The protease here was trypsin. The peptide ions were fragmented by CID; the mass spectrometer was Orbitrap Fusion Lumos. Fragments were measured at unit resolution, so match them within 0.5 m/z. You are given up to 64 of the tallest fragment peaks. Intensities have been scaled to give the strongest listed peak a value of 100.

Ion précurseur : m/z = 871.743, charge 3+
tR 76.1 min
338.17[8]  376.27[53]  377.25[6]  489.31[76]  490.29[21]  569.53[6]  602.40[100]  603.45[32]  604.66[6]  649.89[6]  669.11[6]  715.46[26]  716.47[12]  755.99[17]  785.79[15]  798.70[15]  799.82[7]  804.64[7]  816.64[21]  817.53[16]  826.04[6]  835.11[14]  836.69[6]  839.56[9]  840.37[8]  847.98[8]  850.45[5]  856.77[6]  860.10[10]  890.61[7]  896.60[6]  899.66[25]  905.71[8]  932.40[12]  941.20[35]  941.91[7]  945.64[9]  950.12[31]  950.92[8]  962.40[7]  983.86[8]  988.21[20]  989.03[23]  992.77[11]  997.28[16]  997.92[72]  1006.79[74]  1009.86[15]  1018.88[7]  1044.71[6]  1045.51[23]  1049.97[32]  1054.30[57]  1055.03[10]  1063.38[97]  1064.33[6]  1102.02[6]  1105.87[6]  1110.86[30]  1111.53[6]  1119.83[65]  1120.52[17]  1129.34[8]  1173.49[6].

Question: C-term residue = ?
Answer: K = lysine.

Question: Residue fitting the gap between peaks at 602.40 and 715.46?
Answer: Difference 113.06, in line with leucine or isoleucine (L/I) (residue mass 113.08).

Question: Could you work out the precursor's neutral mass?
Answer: Computed: 2612.207 Da. Method: (m/z − 1.00728) × 3.

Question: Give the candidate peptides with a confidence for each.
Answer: SDGPPAAC[Carbamidomethyl]DAHQC[Carbamidomethyl]DDAETILLK[TMT6plex] (confidence 0.99)

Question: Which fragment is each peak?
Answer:
602.40	y3+
1063.38	b20++
489.31	y2+
1006.79	b19++
1119.83	b21++
376.27	y1+
603.45	y3+ M+1
950.12	b18++
715.46	y4+
899.66	b17++
490.29	y2+ M+1
816.64	y5+
1120.52	y18-NH3++ or y18-H2O++
997.28	b19-H2O++
1009.86	y15++
835.11	b16++
716.47	y4+ M+1
945.64	y6+
1129.34	y18++
377.25	y1+ M+1